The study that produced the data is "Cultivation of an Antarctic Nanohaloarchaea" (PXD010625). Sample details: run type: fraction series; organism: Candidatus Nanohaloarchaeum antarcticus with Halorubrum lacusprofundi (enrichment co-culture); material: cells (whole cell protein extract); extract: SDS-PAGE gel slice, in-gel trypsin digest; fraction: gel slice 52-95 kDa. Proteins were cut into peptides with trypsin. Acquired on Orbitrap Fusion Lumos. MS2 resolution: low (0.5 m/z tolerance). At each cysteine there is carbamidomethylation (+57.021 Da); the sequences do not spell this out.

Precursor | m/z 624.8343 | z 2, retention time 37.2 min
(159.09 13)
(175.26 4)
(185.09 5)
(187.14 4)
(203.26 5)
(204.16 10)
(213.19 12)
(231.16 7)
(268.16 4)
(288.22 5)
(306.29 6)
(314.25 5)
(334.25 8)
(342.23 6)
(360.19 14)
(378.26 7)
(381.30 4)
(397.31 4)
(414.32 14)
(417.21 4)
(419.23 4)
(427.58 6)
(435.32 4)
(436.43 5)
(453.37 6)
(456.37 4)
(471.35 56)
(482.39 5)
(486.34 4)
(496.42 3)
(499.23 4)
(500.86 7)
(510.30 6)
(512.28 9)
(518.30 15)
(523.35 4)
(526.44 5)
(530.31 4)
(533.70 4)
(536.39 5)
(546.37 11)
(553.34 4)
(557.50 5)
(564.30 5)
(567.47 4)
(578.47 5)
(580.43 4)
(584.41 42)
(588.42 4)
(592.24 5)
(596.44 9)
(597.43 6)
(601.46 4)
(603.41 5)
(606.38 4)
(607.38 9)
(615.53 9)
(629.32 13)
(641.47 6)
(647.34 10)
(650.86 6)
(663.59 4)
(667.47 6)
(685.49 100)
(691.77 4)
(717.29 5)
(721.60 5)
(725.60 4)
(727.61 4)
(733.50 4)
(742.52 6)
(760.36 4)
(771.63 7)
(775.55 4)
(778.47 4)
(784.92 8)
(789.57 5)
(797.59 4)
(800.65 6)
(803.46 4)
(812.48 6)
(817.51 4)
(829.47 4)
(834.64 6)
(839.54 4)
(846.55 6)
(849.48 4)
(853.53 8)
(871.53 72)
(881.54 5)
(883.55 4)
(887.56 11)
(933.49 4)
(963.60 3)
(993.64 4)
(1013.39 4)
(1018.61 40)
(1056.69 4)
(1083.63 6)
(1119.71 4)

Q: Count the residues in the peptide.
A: It contains 11 residues.

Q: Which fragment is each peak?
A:
y2 +GK	204.16
y4 +PI	414.32
y5 +G	471.35
y6 +I	584.41
y7 +T	685.49
y8 +W	871.53
y9 +F	1018.61
y10 +T	1119.71
b2 +ET	231.16
b3 +F	378.26
b4 +W	564.30
b6 +TI	778.47
y2-NH3	187.14
y4-NH3	397.31
y7-H2O	667.47
y7-H2O 2+	334.25
y8-H2O	853.53
b2-H2O	213.19
b3-H2O	360.19
b4-H2O	546.37
b5-H2O	647.34
b6-H2O	760.36
b7-H2O	817.51
a4	536.39
imm(W)	159.09

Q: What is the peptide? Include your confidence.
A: ETFWTIGPIGK
Estimated probability: 99%